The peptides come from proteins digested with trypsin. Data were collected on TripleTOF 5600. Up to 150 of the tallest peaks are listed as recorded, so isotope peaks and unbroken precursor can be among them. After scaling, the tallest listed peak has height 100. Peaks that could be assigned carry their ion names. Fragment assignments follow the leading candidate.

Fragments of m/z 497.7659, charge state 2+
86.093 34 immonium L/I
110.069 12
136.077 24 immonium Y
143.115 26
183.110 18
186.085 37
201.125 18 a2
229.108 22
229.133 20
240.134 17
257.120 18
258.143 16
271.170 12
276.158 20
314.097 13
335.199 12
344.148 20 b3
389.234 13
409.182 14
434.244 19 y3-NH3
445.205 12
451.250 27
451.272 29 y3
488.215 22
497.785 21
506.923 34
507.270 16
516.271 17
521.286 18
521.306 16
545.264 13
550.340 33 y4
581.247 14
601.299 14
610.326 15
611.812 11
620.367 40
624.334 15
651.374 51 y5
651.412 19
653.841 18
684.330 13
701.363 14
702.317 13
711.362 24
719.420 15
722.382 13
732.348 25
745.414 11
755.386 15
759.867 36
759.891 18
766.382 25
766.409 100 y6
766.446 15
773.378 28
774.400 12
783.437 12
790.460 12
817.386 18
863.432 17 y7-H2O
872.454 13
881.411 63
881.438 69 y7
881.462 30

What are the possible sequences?
LDDTVYLR (99%)

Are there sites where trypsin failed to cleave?
No missed sites.